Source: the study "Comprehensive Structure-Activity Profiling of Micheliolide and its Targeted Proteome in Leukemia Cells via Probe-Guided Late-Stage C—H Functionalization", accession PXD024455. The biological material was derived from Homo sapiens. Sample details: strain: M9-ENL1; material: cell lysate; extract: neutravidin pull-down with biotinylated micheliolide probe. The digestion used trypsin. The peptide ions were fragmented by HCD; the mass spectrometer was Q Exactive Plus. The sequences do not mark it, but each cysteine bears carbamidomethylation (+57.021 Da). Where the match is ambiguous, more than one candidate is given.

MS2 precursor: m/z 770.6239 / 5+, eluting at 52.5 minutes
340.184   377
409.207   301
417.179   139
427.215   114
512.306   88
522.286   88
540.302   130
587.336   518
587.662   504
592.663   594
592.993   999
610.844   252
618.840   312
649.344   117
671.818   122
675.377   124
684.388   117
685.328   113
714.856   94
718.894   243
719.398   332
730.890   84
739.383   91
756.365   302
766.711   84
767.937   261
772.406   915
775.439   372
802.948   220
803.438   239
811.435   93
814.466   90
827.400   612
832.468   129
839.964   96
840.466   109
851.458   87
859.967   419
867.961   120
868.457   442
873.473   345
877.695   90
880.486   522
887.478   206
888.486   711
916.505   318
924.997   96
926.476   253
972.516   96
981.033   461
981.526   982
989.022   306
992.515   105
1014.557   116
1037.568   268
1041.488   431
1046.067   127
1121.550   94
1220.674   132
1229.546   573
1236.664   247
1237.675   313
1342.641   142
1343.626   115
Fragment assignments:
1236.664  y11
618.840  y11^2
675.377  y12^2
718.894  y13^2
775.439  y14^2
839.964  y15^2
888.486  y16^2
592.663  y16^3
684.388  b6
802.948  b14^2
859.967  b15^2
916.505  b16^2
981.033  b17^2
1037.568  b18^2
851.458  b15-NH3^2
972.516  b17-NH3^2
340.184  EIP internal
427.215  PEIS internal
540.302  PEISL internal
592.993  y16^3 13C
719.398  y13^2 13C
840.466  y15^2 13C
1237.675  y11 13C
First choice: KIAELEMGLLHLQQNIEIPEISLPIHPM[Oxidation]ITNVAK
Certainty: 0.90
Monoisotopic mass: 3848.0944 Da; Explained intensity: 40%; Protein match: Cytoplasmic dynein 1 heavy chain 1 (DYNC1H1, Q14204); Taxon: Homo sapiens; Measured neutral mass: 3848.083 Da